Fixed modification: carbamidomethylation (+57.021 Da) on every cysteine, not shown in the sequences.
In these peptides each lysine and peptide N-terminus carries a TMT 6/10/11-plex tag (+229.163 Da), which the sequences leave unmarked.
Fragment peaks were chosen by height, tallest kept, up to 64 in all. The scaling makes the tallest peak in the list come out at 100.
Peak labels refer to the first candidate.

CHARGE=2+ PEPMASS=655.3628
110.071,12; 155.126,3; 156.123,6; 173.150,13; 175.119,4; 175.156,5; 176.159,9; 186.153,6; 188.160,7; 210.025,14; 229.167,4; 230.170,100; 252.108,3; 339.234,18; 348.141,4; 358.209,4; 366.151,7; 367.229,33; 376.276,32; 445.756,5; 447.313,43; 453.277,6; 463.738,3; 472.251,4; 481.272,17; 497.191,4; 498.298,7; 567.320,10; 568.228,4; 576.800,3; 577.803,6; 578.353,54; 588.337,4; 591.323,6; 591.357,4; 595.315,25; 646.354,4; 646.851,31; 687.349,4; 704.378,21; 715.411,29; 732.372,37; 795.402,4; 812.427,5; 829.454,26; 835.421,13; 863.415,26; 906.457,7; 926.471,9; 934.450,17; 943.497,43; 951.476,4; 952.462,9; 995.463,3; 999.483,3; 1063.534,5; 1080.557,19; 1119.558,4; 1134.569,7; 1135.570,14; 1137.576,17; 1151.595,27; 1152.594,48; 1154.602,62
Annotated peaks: y1 +K 376.276, y2 +A 447.313, y3 +M 578.353, y4 +H 715.411, y4 2+ 358.209, y5 +N 829.454, y6 +N 943.497, y6 2+ 472.251, b1 +H 367.229, b2 +N 481.272, b3 +N 595.315, b4 +H 732.372, b5 +M 863.415, b6 +A 934.450, y5-NH3 812.427, y6-NH3 926.471, y6-NH3 2+ 463.738, a1 339.234, a2 453.277, a3 567.320, a4 704.378, a5 835.421, a6 906.457, parent-H2O 2+ 646.354, parent-NH3 2+ 646.851, int. NH 252.108, int. NNH 366.151, int. NNHM 497.191, imm(H) 110.071, intact tag 230.170
Sequences that fit:
* HNNHMAK 99%
Intensity explained: 65%
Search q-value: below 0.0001

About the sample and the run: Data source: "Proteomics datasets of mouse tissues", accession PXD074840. The analysed material came from Mus musculus. Tissue lysis in RIPA, acetone precipitation, trypsin digestion, TMT11plex labelling, ZIC-HILIC glycopeptide enrichment; Vanquish Neo nanoLC, Orbitrap Exploris 240, DDA stepped HCD. Conditions of this sample: strain: C57BL/6N; sex: male and female mixed in TMT set. Digestion: trypsin. Spectra were acquired by HCD fragmentation; the instrument was Orbitrap Exploris 240.